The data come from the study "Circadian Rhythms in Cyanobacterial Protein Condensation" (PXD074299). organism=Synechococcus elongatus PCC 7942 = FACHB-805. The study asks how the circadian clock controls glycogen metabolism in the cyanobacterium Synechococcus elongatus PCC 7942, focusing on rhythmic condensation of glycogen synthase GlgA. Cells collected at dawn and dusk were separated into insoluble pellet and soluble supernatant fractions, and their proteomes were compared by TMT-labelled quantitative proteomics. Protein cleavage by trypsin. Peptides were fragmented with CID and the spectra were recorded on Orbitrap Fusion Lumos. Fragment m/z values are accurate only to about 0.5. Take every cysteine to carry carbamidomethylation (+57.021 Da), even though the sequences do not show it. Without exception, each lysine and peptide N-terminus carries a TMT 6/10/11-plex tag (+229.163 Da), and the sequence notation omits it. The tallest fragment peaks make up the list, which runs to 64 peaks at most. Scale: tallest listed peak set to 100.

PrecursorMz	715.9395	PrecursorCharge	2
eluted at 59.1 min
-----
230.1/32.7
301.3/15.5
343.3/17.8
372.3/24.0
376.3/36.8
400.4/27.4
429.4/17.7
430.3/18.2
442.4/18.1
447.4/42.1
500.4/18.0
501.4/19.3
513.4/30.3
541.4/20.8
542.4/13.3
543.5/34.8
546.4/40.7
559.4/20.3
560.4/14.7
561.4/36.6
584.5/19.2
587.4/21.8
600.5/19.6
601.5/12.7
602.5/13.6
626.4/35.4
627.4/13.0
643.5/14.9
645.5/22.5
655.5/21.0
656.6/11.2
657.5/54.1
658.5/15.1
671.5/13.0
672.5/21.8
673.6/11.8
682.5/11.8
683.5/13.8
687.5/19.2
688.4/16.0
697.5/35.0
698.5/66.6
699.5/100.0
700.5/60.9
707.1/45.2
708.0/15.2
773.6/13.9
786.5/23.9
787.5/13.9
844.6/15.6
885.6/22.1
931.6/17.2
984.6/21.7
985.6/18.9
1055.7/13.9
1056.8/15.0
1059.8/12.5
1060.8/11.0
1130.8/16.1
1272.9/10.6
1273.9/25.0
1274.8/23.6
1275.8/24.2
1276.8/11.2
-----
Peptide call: AAGASAQVVAK
P(correct): 0.99
Other possibilities: none close
PTMs: only the fixed ones
Chemical formula: C57[13C]8H113N15[15N]2O18
Theoretical neutral mass: 1429.8659 Da
Precursor error: -1.0 ppm
Cleavages seen: 10 of 10
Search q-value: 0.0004
Annotation: 301.3 -> b1 | 372.3 -> b2 | 376.3 -> y1 | 429.4 -> b3 | 430.3 -> y2-NH3 | 447.4 -> y2 | 500.4 -> b4 | 546.4 -> y3 | 559.4 -> a5 | 587.4 -> b5 | 645.5 -> y4 | 707.1 -> prec-H2O^2 | 773.6 -> y5 | 786.5 -> b7 | 787.5 -> b7 M+1 | 844.6 -> y6 | 885.6 -> b8 | 931.6 -> y7 | 984.6 -> b9 | 1055.7 -> b10 | 1059.8 -> y9 | 1130.8 -> y10